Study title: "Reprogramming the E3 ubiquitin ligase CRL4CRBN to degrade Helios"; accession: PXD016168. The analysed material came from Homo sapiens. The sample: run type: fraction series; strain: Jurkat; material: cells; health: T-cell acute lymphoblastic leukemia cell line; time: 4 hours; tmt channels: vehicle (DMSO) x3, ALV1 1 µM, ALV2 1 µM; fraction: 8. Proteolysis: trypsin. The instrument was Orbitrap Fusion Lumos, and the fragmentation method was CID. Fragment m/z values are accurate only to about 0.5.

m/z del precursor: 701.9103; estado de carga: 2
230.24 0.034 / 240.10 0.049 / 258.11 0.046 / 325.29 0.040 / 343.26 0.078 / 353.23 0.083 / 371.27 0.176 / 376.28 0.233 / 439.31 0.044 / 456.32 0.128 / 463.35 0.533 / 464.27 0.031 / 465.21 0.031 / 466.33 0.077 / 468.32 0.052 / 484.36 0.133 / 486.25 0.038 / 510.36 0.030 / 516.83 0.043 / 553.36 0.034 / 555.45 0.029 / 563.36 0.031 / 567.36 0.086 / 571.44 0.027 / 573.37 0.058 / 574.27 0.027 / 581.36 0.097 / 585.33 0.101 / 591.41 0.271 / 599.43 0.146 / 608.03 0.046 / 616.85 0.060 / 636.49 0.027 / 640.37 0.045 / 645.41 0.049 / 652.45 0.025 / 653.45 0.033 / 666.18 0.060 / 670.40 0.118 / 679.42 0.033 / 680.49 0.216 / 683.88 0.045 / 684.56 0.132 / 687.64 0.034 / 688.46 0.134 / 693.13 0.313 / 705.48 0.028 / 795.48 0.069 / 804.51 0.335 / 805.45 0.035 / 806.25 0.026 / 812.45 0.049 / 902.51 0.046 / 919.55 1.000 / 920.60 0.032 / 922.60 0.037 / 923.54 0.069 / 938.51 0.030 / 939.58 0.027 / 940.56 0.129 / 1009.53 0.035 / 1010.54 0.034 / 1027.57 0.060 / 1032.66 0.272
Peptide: IGSLIDVNQSK(+229.16) (0.99)
Modifications: a TMT 6/10/11-plex tag on K11
Precursor error: +2.1 ppm
Intensity explained: 79%
Cleavages seen: 10 of 10
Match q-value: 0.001
Order not shown by the fragments: none
Fragment annotation:
| m/z | ion |
|---|---|
| 230.24 | a3 |
| 240.10 | b3-H2O |
| 258.11 | b3 |
| 343.26 | a4 |
| 353.23 | b4-H2O |
| 371.27 | b4 |
| 376.28 | y1 |
| 456.32 | a5 |
| 463.35 | y2 |
| 464.27 | y2 isotope |
| 466.33 | b5-H2O |
| 484.36 | b5 |
| 516.83 | y7++ |
| 581.36 | b6-H2O |
| 591.41 | y3 |
| 599.43 | b6 |
| 616.85 | y9++ |
| 645.41 | y10++ |
| 680.49 | b7-H2O |
| 688.46 | y4-NH3 |
| 693.13 | precursor-H2O++ |
| 705.48 | y4 |
| 795.48 | b8-NH3 |
| 804.51 | y5 |
| 805.45 | y5 isotope |
| 812.45 | b8 |
| 902.51 | y6-NH3 |
| 919.55 | y6 |
| 920.60 | y6 isotope |
| 922.60 | b9-H2O |
| 923.54 | b9-NH3 |
| 940.56 | b9 |
| 1009.53 | b10-H2O |
| 1027.57 | b10 |
| 1032.66 | y7 |